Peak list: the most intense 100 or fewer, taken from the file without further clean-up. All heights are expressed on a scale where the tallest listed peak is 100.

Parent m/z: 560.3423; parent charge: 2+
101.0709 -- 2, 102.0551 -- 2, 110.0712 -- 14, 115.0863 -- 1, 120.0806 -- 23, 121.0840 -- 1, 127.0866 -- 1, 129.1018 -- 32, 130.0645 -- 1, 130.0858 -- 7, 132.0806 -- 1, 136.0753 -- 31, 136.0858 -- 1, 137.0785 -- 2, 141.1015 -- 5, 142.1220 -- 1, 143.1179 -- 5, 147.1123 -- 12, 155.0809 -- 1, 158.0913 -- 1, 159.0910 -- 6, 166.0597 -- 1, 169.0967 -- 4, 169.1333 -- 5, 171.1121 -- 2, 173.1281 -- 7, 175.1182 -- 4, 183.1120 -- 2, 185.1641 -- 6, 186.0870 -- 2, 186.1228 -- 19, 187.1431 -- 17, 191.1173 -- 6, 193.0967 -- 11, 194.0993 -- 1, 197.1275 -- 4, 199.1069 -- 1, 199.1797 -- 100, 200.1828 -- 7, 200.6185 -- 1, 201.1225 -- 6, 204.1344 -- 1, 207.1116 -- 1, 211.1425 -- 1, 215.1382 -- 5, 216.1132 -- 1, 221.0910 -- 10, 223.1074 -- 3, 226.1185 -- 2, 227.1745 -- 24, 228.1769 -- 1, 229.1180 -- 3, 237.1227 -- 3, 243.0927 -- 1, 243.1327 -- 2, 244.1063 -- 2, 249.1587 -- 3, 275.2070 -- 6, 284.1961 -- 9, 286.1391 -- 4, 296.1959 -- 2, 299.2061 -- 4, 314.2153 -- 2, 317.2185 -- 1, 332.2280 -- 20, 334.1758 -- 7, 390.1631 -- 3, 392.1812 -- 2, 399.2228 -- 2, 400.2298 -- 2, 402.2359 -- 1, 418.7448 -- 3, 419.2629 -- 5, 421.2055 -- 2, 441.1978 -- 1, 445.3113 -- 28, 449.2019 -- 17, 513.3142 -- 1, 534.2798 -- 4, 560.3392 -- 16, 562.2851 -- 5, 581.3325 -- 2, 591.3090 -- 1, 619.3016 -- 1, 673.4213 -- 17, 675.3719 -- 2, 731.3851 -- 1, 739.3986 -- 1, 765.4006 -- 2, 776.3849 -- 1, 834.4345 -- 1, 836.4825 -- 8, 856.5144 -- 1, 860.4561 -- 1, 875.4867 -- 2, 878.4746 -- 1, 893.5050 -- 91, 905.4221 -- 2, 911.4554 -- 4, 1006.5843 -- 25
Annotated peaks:
* 147.1123 = y1
* 275.2070 = y2
* 332.2280 = y3
* 445.3113 = y4
* 673.4213 = y6
* 836.4825 = y7
* 418.7448 = y7(2+)
* 893.5050 = y8
* 1006.5843 = y9
* 227.1745 = b2
* 284.1961 = b3
* 675.3719 = b6
* 129.1018 = y1-18
* 130.0858 = y1-17
* 314.2153 = y3-18
* 875.4867 = y8-18
* 199.1797 = a2
* 560.3392 = parent(2+)
* 143.1179 = LG-28 internal
* 171.1121 = LG internal
* 186.1228 = GK internal
* 193.0967 = GY-28 internal
* 201.1225 = ID-28 internal
* 221.0910 = GY internal
* 229.1180 = ID internal
* 286.1391 = DIG internal
* 299.2061 = IGK internal
* 334.1758 = LGY internal
* 392.1812 = YID internal
* 399.2228 = IDIG internal
* 449.2019 = GYID internal
* 136.0753 = imm Y
* 137.0785 = imm Y isotope
* 194.0993 = GY-28 internal isotope
* 200.1828 = a2 isotope
* 228.1769 = b2 isotope
Top candidate: ILGYIDIGKK
Assignment confidence: confident, 99%
Other possibilities: nothing close
Mods: none; Molecular formula: C53H90N12O14; Theoretical neutral mass: 1118.6699 Da; Error: +0.1 ppm; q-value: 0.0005; From protein: Aldehyde dehydrogenase 5, mitochondrial (DASC09_036440, A0AAV5QNR9); Residues: 418-427; Neutral mass: 1118.670 Da; Order taken from the database: I5-D6

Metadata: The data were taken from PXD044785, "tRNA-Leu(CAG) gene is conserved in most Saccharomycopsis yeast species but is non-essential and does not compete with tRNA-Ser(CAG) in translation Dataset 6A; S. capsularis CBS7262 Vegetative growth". Source species: Saccharomycopsis capsularis. The study asks whether the conserved tRNA-Leu(CAG) gene in Saccharomycopsis yeasts causes CUG codons to be translated as leucine, particularly during sporulation. This dataset profiles the proteome of vegetatively grown S. capsularis CBS7262. One sample was analysed as a fractionated digest and as a whole cell lysate, to check CUG codon translation by mass spectrometry. Sample details: strain: CBS7262; material: cells; time: vegetative growth, 3 days; medium: YPD agar. Proteolysis was carried out with trypsin. What were the spectra measured on? Q Exactive. Fragment m/z values are singly charged equivalents where a charge could be assigned, and as recorded otherwise.